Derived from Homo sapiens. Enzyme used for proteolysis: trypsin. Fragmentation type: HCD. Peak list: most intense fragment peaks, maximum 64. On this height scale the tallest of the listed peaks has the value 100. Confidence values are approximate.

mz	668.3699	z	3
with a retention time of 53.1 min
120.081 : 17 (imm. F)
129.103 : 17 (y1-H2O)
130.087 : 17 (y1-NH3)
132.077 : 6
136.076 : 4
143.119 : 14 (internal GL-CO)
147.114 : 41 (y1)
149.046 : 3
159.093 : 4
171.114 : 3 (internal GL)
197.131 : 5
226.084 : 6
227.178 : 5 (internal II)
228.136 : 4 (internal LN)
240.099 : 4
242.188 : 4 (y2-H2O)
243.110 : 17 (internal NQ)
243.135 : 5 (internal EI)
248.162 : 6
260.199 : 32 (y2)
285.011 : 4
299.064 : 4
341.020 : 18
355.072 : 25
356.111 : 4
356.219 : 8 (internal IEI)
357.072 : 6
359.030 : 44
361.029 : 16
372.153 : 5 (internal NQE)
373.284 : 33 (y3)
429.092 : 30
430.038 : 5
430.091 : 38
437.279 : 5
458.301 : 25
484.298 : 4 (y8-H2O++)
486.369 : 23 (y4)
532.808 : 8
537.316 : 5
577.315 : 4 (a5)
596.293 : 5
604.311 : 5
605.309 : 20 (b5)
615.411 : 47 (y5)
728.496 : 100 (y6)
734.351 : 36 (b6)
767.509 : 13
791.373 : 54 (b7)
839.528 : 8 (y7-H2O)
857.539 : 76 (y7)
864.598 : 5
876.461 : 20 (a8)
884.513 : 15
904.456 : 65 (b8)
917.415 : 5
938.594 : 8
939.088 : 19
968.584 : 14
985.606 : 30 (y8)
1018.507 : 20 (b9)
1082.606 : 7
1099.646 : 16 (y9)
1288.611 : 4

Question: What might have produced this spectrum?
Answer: FRN[+0.9840]SVEGLNQEIEIIIK
Posterior probability: 99%

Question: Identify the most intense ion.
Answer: m/z 728.496: y6, the last 6 residues (IEIIIK), charge 1+.

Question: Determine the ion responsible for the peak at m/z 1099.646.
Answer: m/z 1099.646 is identified as y9, representing the last 9 residues (NQEIEIIIK), charge 1+.